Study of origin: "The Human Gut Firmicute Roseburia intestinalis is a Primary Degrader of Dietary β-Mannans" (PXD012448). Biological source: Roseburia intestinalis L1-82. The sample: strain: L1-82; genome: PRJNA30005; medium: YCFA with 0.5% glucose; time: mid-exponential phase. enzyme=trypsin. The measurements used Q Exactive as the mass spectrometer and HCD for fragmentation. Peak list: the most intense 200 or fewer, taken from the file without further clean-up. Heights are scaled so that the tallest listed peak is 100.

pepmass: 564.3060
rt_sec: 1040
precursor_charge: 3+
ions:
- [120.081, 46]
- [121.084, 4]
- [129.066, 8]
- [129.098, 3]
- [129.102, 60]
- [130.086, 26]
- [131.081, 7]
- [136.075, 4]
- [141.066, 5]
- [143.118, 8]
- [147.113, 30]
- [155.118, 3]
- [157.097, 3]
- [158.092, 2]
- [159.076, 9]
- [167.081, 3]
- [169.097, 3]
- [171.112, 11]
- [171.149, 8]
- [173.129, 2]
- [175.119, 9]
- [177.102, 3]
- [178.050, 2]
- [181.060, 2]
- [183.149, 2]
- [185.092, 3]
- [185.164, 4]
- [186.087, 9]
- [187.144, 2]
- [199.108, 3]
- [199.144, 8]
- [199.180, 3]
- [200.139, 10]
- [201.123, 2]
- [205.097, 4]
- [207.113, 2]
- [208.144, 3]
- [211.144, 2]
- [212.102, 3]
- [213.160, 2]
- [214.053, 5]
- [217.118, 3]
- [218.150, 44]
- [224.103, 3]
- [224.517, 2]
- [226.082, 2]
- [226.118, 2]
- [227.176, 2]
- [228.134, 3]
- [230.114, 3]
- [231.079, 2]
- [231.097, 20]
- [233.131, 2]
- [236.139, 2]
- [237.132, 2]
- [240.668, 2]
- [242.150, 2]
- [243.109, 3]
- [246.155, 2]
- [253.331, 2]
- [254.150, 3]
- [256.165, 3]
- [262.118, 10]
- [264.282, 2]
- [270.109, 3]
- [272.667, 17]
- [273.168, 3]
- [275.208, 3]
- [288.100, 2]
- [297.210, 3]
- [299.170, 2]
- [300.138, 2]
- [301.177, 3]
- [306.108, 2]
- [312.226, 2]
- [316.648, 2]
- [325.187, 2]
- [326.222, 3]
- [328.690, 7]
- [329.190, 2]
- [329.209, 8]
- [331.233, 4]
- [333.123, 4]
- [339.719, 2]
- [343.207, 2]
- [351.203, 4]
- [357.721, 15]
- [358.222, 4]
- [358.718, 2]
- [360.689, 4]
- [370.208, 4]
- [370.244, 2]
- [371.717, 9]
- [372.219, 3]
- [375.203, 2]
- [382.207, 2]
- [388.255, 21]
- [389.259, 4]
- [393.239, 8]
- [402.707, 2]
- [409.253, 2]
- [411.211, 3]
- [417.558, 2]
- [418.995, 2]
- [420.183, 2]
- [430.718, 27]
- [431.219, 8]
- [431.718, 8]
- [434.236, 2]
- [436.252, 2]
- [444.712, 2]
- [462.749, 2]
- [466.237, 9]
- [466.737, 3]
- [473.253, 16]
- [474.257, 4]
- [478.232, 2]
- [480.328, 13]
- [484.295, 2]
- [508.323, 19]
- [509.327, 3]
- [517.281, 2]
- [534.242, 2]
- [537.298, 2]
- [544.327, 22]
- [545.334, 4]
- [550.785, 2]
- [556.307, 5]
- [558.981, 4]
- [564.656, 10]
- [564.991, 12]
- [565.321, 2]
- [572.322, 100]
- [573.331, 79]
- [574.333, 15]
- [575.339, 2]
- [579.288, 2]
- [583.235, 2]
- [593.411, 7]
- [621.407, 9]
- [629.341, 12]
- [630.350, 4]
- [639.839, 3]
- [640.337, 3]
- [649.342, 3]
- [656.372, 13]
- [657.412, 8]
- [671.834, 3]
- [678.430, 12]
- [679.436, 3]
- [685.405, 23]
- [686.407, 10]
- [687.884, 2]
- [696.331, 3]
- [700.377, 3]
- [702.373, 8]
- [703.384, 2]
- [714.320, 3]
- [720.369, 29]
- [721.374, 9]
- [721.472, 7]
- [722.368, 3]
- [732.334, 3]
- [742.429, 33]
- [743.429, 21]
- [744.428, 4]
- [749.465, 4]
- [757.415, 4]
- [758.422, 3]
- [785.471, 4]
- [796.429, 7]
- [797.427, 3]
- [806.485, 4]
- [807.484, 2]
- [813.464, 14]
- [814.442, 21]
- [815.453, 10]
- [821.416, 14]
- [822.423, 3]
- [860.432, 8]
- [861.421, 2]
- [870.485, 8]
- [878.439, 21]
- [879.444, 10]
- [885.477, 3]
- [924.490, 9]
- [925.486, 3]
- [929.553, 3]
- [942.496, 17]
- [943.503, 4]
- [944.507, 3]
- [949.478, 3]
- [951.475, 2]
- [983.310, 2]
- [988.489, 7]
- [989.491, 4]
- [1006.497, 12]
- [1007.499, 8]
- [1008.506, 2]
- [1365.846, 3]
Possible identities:
1. [+57.0215]-MKVGVIGAGTM[+15.9949]GQGIAK, uncertain, 60%
2. MK[+57.0215]VGVIGAGTM[+15.9949]GQGIAK, outside chance, 10%
3. other, outside chance, 30%
The fragments leave the site open.
Observed mass: 1689.896 Da
Peaks accounted for for the first candidate: 129.07: GA internal, 129.10: y1-H2O+, 130.09: y1-NH3+, 131.08: GT-CO internal, 141.07: GT-H2O internal, 143.12: IG-CO internal, 147.11: y1+, 157.10: VG internal, 158.09: GQ-CO internal, 159.08: GT internal, 171.11: IG internal, 185.16: VI-CO internal, 186.09: GQ internal, 200.14: y2-H2O+, 201.12: y2-NH3+, 212.10: AGT-H2O internal, 213.16: VI internal, 218.15: y2+, 230.11: AGT internal, 237.13: b4++, 242.15: IGA internal, 243.11: GQG internal, 256.17: VGV internal, 299.17: QGI internal, 300.14: b2-NH3+, 328.69: y7-CH4SO++, 329.19: y7-CH4SO++ isotope, 331.23: y3+, 333.12: M[+15.9949]GQ internal, 343.21: b6++, 360.69: y7++, 370.21: QGIA internal, 370.24: y4-H2O+, 371.72: b7++, 372.22: b7++ isotope, 388.26: y4+, 389.26: y4+ isotope, 411.21: y8++, 430.72: y9-H2O++, 431.22: y9-H2O++ isotope, 431.72: y9-H2O++ 2nd isotope, 466.24: y10-H2O++, 466.74: y10-H2O++ isotope, 473.25: b4+, 474.26: b4+ isotope, 544.33: a5+, 545.33: a5+ isotope, 550.79: b11-H2O++, 556.31: y6-NH3+, 572.32: b5+, 579.29: b12-H2O++, 656.37: y7-CH4SO+, 657.41: a6+, 671.83: b14-H2O++, 685.41: b6+, 686.41: b6+ isotope, 720.37: y7+, 721.37: y7+ isotope, 742.43: b7+, 743.43: b7+ isotope, 744.43: b7+ 2nd isotope, 757.42: y8-CH4SO+, 758.42: y8-CH4SO+ isotope, 785.47: a8+, 813.46: b8+, 814.44: y9-CH4SO+, 821.42: y8+, 822.42: y8+ isotope, 860.43: y9-H2O+, 870.49: b9+, 878.44: y9+, 879.44: y9+ isotope, 885.48: y10-CH4SO+, 942.50: y11-CH4SO+, 943.50: y11-CH4SO+ isotope, 944.51: y11-CH4SO+ 2nd isotope, 949.48: y10+, 988.49: y11-H2O+, 989.49: y11-H2O+ isotope, 1006.50: y11+, 1007.50: y11+ isotope, 1008.51: y11+ 2nd isotope